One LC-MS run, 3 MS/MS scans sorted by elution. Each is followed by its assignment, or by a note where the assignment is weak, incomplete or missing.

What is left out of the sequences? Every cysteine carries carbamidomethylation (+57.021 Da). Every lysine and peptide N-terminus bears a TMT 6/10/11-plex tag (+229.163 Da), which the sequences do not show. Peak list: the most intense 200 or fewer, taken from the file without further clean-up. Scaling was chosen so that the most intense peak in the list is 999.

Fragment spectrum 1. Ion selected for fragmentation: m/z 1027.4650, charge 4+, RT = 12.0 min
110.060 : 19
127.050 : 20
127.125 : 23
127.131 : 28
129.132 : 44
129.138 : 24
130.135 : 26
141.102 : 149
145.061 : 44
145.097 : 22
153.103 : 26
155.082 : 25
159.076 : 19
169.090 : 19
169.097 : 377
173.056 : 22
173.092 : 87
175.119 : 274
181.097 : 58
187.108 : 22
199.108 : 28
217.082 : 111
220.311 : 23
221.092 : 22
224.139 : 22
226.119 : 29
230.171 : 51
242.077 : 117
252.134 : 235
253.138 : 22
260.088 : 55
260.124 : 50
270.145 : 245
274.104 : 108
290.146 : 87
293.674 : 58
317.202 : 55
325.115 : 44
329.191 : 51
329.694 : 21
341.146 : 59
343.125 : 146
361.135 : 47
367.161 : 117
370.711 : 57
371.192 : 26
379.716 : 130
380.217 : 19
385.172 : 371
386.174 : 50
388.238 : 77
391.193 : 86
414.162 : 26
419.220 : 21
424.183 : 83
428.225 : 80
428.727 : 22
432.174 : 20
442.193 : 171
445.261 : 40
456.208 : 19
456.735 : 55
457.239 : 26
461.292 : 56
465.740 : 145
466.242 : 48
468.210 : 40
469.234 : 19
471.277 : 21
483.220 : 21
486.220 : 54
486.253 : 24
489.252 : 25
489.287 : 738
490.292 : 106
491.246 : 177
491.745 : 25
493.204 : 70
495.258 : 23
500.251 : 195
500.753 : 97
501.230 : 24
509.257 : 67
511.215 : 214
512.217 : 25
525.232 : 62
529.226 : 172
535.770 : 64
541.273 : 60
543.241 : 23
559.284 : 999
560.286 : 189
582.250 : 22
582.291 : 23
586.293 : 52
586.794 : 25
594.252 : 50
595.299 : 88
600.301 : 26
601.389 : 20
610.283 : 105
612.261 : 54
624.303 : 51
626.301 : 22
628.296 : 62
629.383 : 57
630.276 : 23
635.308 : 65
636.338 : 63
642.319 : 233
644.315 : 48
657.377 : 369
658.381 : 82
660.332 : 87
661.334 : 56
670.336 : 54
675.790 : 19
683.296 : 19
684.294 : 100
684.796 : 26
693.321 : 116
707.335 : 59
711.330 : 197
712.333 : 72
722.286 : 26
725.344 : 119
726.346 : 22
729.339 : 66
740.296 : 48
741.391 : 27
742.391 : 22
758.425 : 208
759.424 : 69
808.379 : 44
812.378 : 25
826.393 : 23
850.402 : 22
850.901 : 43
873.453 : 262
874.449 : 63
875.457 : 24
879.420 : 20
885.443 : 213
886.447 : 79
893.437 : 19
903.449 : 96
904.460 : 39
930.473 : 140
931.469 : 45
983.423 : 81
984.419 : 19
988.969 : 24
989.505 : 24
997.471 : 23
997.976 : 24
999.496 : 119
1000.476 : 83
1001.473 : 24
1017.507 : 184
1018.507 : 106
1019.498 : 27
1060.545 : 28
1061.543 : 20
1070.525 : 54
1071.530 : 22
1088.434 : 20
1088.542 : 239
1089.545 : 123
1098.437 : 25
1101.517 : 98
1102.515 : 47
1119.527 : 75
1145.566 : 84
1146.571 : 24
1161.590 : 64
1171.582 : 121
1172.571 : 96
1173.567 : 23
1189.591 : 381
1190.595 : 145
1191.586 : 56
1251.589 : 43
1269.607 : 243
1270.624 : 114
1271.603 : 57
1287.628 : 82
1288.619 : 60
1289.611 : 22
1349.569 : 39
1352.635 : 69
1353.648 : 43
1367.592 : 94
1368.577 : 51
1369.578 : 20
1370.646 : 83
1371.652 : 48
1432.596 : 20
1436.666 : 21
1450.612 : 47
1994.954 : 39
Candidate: SATPATDGSATPATDGSVTPATDGSIT[Phospho]PATDGSVT[Phospho]PATDR
Reliability: 0.60
Lower-ranked matches: SATPATDGSATPATDGSVT[Phospho]PATDGSITPATDGSVT[Phospho]PATDR (prob. 0.15); SATPATDGSATPATDGSVTPATDGS[Phospho]ITPATDGSVT[Phospho]PATDR (prob. 0.05); none of these (prob. 0.20)
Same sequence; the site is what is uncertain.
Neutral mass: 4105.831 Da
Explained peaks (top candidate): 175.119 [y1], 290.146 [y2], 391.193 [y3], 559.284 [y5], 740.296 [y6], 983.423 [y9], 1098.437 [y10], 1367.592 [y13], 684.294 [y13(2+)], 317.202 [b1], 388.238 [b2], 489.287 [b3], 657.377 [b5], 758.425 [b6], 873.453 [b7], 930.473 [b8], 1017.507 [b9], 1088.542 [b10], 1189.591 [b11], 541.273 [y5-H2O], 642.319 [y6-H3PO4], 722.286 [y6-H2O], 741.391 [y7-H3PO4], 885.443 [y9-H3PO4], 1000.476 [y10-H3PO4], 1101.517 [y11-H3PO4], 1269.607 [y13-H3PO4], 1349.569 [y13-H2O], 635.308 [y13-H3PO4(2+)], 1450.612 [y14-H3PO4], 471.277 [b3-H2O], 999.496 [b9-H2O], 1070.525 [b10-H2O], 1171.582 [b11-H2O], 461.292 [a3], 629.383 [a5], 989.505 [a9], 1060.545 [a10], 1161.590 [a11], 127.050 [GS-H2O internal], 141.102 [PA-CO internal], 145.061 [GS internal], 145.097 [AT-CO internal], 155.082 [AT-H2O internal], 159.076 [SA internal], 169.097 [PA internal], 173.056 [DG internal], 173.092 [AT internal], 181.097 [TP-H2O internal], 187.108 [SV internal], 199.108 [TP internal], 217.082 [TD internal], 242.077 [DGS-H2O internal], 252.134 [ATP-H2O internal], 260.088 [DGS internal], 260.124 [SAT internal], 270.145 [ATP internal], 274.104 [TDG internal], 361.135 [TDGS internal], 371.192 [TPAT internal], 385.172 [PATD internal], 442.193 [PATDG internal], 529.226 [PATDGS internal], 230.171 [cleaved tag], 127.125 [tag reporter], 127.131 [tag reporter], 129.132 [tag reporter], 129.138 [tag reporter], 130.135 [tag reporter], 253.138 [ATP-H2O internal isotope], 386.174 [PATD internal isotope], 490.292 [b3 isotope], 560.286 [y5 isotope], 658.381 [b5 isotope], 684.796 [y13(2+) isotope], 742.391 [y7-H3PO4 isotope], 759.424 [b6 isotope], 874.449 [b7 isotope], 875.457 [b7 2nd isotope], 886.447 [y9-H3PO4 isotope], 931.469 [b8 isotope], 984.419 [y9 isotope], 1001.473 [y10-H3PO4 isotope], 1018.507 [b9 isotope], 1061.543 [a10 isotope], 1071.530 [b10-H2O isotope], 1089.545 [b10 isotope], 1102.515 [y11-H3PO4 isotope], 1190.595 [b11 isotope]

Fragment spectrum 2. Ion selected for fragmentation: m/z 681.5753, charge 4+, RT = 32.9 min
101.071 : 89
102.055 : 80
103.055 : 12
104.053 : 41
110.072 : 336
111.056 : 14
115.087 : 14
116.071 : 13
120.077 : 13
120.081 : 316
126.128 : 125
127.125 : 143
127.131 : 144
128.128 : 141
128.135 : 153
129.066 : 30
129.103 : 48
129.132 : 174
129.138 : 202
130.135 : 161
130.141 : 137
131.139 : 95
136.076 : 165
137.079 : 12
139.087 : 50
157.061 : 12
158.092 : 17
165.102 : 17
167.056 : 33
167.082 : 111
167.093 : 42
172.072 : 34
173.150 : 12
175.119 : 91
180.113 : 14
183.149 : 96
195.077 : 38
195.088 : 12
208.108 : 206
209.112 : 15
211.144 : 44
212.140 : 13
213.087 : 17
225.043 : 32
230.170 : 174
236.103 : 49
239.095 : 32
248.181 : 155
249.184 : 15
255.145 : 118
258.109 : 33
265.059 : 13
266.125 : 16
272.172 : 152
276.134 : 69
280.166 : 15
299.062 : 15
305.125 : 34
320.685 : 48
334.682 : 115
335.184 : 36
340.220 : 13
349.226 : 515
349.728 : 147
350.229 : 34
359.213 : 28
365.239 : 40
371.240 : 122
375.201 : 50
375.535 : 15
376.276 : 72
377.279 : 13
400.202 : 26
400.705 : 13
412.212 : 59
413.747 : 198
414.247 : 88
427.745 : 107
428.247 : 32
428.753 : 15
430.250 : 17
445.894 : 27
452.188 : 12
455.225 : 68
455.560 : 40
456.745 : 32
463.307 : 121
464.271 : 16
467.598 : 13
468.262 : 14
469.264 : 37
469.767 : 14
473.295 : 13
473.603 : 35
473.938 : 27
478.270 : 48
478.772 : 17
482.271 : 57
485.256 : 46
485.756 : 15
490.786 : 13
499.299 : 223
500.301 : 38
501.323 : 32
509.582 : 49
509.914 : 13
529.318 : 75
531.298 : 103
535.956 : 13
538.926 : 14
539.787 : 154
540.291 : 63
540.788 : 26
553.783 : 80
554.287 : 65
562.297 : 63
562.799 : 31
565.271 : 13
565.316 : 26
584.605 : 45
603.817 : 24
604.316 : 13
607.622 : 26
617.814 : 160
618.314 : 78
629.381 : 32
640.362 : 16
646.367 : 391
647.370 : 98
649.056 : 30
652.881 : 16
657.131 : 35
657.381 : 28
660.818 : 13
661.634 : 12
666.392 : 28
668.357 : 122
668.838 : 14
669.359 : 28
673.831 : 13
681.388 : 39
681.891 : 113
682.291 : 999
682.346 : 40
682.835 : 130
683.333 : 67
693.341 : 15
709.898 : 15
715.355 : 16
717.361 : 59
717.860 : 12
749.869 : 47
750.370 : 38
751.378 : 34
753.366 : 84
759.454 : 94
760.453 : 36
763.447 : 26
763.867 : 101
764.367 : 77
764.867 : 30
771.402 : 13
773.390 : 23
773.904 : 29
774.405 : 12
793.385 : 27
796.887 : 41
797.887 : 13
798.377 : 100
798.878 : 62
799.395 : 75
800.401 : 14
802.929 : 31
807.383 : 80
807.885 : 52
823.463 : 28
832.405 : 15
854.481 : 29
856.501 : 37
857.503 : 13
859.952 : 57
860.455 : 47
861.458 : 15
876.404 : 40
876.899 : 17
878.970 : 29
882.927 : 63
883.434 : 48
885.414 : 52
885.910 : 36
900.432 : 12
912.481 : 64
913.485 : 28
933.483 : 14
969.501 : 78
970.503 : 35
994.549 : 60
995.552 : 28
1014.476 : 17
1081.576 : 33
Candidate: EATHMLGHQEYSSS[Phospho]PLFQVPR
Reliability: 0.70
Lower-ranked matches: EATHMLGHQEYSS[Phospho]SPLFQVPR (prob. 0.15); EATHMLGHQEYS[Phospho]SSPLFQVPR (prob. 0.10)
Same sequence; the site is what is uncertain.
Neutral mass: 2722.272 Da
Explained peaks (top candidate): 175.119 [y1], 272.172 [y2], 371.240 [y3], 499.299 [y4], 646.367 [y5], 759.454 [y6], 856.501 [y7], 359.213 [b1], 430.250 [b2], 531.298 [b3], 668.357 [b4], 334.682 [b4(2+)], 799.395 [b5], 400.202 [b5(2+)], 912.481 [b6], 456.745 [b6(2+)], 969.501 [b7], 485.256 [b7(2+)], 553.783 [b8(2+)], 617.814 [b9(2+)], 412.212 [b9(3+)], 455.225 [b10(3+)], 763.867 [b11(2+)], 509.582 [b11(3+)], 807.383 [b12(2+)], 158.092 [y1-NH3], 255.145 [y2-NH3], 482.271 [y4-NH3], 798.377 [b12-H2O(2+)], 885.414 [b14-H3PO4(2+)], 640.362 [a4], 771.402 [a5], 167.093 [GH-CO internal], 183.149 [PL-CO internal], 195.088 [GH internal], 211.144 [PL internal], 258.109 [QE internal], 265.059 [S[Phospho]P internal], 266.125 [HQ internal], 276.134 [FQ internal], 375.201 [FQV internal], 452.188 [GHQE internal], 101.071 [immonium Q], 102.055 [immonium E], 104.053 [immonium M], 110.072 [immonium H], 120.081 [immonium F], 136.076 [immonium Y], 230.170 [cleaved tag], 126.128 [tag reporter], 127.125 [tag reporter], 127.131 [tag reporter], 128.128 [tag reporter], 128.135 [tag reporter], 129.132 [tag reporter], 129.138 [tag reporter], 130.135 [tag reporter], 130.141 [tag reporter], 131.139 [tag reporter], 137.079 [immonium Y isotope], 335.184 [b4(2+) isotope], 400.705 [b5(2+) isotope], 455.560 [b10(3+) isotope], 485.756 [b7(2+) isotope], 500.301 [y4 isotope], 509.914 [b11(3+) isotope], 554.287 [b8(2+) isotope], 618.314 [b9(2+) isotope], 647.370 [y5 isotope], 669.359 [b4 isotope], 760.453 [y6 isotope], 764.367 [b11(2+) isotope], 764.867 [b11(2+) 2nd isotope], 798.878 [b12-H2O(2+) isotope], 800.401 [b5 isotope], 807.885 [b12(2+) isotope], 857.503 [y7 isotope], 885.910 [b14-H3PO4(2+) isotope], 913.485 [b6 isotope], 970.503 [b7 isotope]

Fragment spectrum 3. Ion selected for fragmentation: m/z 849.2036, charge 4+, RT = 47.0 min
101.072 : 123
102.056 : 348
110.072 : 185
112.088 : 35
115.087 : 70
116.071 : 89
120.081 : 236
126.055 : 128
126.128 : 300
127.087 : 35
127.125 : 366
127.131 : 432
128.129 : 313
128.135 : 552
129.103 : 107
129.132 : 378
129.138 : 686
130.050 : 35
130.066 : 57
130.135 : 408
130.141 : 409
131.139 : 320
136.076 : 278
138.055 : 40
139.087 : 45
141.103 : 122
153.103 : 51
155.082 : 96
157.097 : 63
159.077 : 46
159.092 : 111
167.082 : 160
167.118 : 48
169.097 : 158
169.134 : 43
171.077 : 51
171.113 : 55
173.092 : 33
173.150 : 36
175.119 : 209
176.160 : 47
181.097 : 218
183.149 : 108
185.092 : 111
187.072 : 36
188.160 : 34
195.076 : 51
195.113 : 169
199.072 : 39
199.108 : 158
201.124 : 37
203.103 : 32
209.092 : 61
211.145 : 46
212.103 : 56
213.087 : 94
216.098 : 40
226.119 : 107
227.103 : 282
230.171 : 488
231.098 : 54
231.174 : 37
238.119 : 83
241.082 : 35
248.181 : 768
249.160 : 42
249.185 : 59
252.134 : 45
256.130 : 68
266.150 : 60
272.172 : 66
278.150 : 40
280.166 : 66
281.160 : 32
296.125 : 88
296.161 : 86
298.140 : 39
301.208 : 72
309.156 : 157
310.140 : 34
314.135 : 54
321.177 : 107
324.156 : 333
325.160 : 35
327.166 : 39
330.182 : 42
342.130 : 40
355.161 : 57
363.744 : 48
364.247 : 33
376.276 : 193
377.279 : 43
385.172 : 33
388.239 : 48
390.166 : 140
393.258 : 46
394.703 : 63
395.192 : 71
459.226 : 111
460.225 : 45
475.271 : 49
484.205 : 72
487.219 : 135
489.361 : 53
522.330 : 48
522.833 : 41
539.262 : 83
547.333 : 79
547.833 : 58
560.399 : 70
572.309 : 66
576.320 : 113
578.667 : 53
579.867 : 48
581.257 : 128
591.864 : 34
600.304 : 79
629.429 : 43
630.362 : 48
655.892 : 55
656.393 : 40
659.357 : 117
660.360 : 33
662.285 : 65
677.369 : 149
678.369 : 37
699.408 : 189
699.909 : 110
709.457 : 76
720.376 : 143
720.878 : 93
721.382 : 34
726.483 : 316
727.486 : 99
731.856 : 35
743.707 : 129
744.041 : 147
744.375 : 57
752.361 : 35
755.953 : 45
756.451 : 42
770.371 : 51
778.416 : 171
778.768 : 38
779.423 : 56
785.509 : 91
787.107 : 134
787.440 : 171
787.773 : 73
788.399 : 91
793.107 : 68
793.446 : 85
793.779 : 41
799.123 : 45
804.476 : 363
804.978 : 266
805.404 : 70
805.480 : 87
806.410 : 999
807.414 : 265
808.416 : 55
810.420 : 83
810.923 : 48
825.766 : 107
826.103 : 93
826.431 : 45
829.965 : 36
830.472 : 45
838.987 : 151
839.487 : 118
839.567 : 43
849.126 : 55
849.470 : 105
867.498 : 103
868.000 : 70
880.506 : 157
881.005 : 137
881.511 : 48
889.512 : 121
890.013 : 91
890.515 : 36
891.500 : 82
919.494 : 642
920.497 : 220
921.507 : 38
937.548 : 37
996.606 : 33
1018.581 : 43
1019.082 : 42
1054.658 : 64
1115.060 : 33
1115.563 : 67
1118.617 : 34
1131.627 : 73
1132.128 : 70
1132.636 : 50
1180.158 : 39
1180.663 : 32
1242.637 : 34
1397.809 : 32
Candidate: ASSTTELPPEYLTS[Phospho]PLSQQSQLPPKR
Reliability: 0.98
Neutral mass: 3392.785 Da
Explained peaks: 175.119 [y1], 629.429 [y3], 726.483 [y4], 363.744 [y4(2+)], 839.567 [y5], 1054.658 [y7], 591.864 [y8(2+)], 655.892 [y9(2+)], 1397.809 [y10], 699.408 [y10(2+)], 755.953 [y11(2+)], 804.476 [y12(2+)], 825.766 [y19(3+)], 301.208 [b1], 388.239 [b2], 475.271 [b3], 576.320 [b4], 677.369 [b5], 806.410 [b6], 919.494 [b7], 1242.637 [b10], 709.457 [y4-NH3], 838.987 [y13-H3PO4(2+)], 889.512 [y14-H3PO4(2+)], 659.357 [b5-H2O], 788.399 [b6-H2O], 778.416 [a6], 891.500 [a7], 324.156 [PPE internal], 390.166 [PEY internal], 487.219 [PPEY internal], 600.304 [PPEYL internal], 101.072 [immonium Q], 102.056 [immonium E], 112.088 [immonium R-NH3], 136.076 [immonium Y], 230.171 [cleaved tag], 126.128 [tag reporter], 127.125 [tag reporter], 127.131 [tag reporter], 128.129 [tag reporter], 128.135 [tag reporter], 129.132 [tag reporter], 129.138 [tag reporter], 130.135 [tag reporter], 130.141 [tag reporter], 131.139 [tag reporter], 231.174 [cleaved tag isotope], 325.160 [PPE internal isotope], 364.247 [y4(2+) isotope], 656.393 [y9(2+) isotope], 660.360 [b5-H2O isotope], 678.369 [b5 isotope], 699.909 [y10(2+) isotope], 727.486 [y4 isotope], 756.451 [y11(2+) isotope], 779.423 [a6 isotope], 804.978 [y12(2+) isotope], 805.480 [y12(2+) 2nd isotope], 807.414 [b6 isotope], 808.416 [b6 2nd isotope], 826.103 [y19(3+) isotope], 826.431 [y19(3+) 2nd isotope], 839.487 [y13-H3PO4(2+) isotope], 890.013 [y14-H3PO4(2+) isotope], 890.515 [y14-H3PO4(2+) 2nd isotope], 920.497 [b7 isotope], 921.507 [b7 2nd isotope]

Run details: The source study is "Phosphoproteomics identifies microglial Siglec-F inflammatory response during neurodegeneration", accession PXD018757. Sample species: Mus musculus. Sample conditions: method: TMT labelled, phosphopeptide enrichment, LC-MS/MS. For digestion, trypsin was used. Frag. method: HCD.